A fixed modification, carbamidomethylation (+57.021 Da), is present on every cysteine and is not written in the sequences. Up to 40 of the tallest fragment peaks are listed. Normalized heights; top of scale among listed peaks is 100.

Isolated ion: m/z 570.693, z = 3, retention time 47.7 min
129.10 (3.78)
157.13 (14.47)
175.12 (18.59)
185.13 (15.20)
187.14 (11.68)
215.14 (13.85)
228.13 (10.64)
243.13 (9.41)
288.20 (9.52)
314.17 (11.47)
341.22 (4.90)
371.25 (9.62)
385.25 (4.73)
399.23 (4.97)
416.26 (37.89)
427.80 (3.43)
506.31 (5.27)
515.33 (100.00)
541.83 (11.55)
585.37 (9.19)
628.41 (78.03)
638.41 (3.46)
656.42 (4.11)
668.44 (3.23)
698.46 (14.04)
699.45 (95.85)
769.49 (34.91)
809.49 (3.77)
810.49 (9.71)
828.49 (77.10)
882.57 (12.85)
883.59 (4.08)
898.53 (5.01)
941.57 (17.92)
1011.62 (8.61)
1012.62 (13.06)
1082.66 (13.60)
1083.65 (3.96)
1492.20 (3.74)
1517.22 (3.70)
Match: KKNLTLALEALVQLR [0.99]
Formula: C77H140N22O21
Theoretical neutral mass: 1709.0563 Da
Share of listed intensity explained: 93%
Order taken from the database: N3-T5
Ion assignments:
mz,ion
175.12,y1+
288.20,y2+
416.26,y3+
515.33,y4+
628.41,y5+
699.45,y6+
828.49,y7+
941.57,y8+
1012.62,y9+
129.10,b2++
585.37,b5+
698.46,b6+
769.49,b7+
385.25,b7++
882.57,b8+
1011.62,b9+
506.31,b9++
1082.66,b10+
541.83,b10++
399.23,y3-NH3+
810.49,y7-H2O+
341.22,b6-NH3++
157.13,int LA-CO
185.13,int LA
187.14,int LT-CO
215.14,int LT
228.13,int NL
243.13,int LE
314.17,int ALE

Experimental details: Sample: Homo sapiens. Protein digestion was performed with trypsin. Ion dissociation was performed by HCD.